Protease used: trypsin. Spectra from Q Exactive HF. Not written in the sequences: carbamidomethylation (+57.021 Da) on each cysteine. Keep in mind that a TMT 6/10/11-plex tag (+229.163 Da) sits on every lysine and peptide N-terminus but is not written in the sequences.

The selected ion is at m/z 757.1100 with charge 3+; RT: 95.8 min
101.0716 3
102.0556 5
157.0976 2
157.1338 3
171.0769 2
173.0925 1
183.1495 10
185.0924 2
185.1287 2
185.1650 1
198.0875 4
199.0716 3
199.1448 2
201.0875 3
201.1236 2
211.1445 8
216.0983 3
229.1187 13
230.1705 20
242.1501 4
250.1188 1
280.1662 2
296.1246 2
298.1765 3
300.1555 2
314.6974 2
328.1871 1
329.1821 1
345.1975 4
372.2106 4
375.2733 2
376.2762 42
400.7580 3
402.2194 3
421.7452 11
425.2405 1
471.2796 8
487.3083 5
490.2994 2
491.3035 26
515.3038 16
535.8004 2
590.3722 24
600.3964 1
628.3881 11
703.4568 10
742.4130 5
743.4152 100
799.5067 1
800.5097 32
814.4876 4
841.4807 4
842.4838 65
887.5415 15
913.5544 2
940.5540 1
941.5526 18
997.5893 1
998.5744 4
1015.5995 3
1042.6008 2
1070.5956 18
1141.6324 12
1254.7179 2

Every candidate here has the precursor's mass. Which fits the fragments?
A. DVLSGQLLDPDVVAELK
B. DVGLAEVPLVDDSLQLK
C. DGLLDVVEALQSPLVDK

Answer: C
b and y ion matches: 2 for A, 2 for B and 18 for C.

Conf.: 99%
Marked peaks: b(5) = 743.4152 | b(6) = 842.4838 | y(1) = 376.2762 | y(5) = 800.5097 | y(2) = 491.3035 | y(3) = 590.3722 | tag ion = 230.1705 | b(8) = 1070.5956 | b(7) = 941.5526 | b(3) = 515.3038 | y(6) = 887.5415 | int. LD = 229.1187 | b(9) = 1141.6324 | b(4) = 628.3881 | int. PL-28 = 183.1495 | y(4) = 703.4568 | int. PL = 211.1445 | imm. E = 102.0556 | a(3) = 487.3083 | y(7)-17 = 998.5744 | a(6) = 814.4876 | b(1) = 345.1975 | int. LQ = 242.1501 | int. QS-18 = 198.0875 | int. AL-28 = 157.1338 | imm. Q = 101.0716 | int. SPL = 298.1765 | int. QS = 216.0983 | int. EA = 201.0875 | y(5)^2 = 400.7580 | y(7) = 1015.5995 | b(2) = 402.2194 | int. AL = 185.1287 | int. SP = 185.0924 | a(8) = 1042.6008 | a(7) = 913.5544 | int. VEA = 300.1555 | b(10) = 1254.7179 | int. LD-28 = 201.1236 | int. SPL-18 = 280.1662 | int. SP-28 = 157.0976 | int. VV = 199.1448 | y(7)-18 = 997.5893 | int. EA-28 = 173.0925 | int. PLVD = 425.2405 | a(4) = 600.3964 | int. LDV = 328.1871 | int. LQS = 329.1821